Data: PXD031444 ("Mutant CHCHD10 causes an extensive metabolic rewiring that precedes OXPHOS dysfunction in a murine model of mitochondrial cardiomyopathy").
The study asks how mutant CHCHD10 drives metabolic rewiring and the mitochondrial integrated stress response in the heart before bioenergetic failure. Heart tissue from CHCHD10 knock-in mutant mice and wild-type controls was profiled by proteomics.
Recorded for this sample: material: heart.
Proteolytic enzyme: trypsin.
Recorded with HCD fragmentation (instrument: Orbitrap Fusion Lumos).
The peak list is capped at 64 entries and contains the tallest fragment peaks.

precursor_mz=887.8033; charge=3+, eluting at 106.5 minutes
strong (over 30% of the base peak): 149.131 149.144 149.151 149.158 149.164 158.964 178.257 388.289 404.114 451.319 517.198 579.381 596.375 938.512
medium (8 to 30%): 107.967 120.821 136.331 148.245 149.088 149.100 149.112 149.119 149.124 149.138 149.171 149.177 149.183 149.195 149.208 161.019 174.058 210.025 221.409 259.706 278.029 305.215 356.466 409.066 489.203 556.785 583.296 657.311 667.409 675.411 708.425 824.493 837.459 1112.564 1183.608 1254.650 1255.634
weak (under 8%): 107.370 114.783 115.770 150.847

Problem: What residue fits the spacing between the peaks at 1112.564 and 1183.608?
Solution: The separation is 71.044, consistent with alanine (A) at residue mass 71.037.

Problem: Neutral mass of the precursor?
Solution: Subtract 1.00728 from the m/z and multiply the result by 3: 2660.388 Da.

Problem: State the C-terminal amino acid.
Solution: Lysine, written K.

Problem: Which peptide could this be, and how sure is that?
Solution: [Acetyl]-MDDIYK[TMTpro]AAVEQLTEEQK[TMTpro]
Confidence: 99%

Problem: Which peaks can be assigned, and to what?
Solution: [(451.319, "y1"), (579.381, "y2"), (708.425, "y3"), (837.459, "y4"), (938.512, "y5"), (174.058, "b1"), (404.114, "b3"), (517.198, "b4"), (1112.564, "b6"), (556.785, "b6++"), (1183.608, "b7"), (1254.650, "b8"), (583.296, "b7-H2O++"), (489.203, "a4"), (667.409, "internal YK[TMTpro]A"), (305.215, "cleaved tag")]

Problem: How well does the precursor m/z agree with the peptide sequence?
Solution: Against the calculated m/z of 887.8028, the error is +0.6 ppm.

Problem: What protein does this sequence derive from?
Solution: Troponin C, slow skeletal and cardiac muscles (Tnnc1, P19123), residues 1 to 17.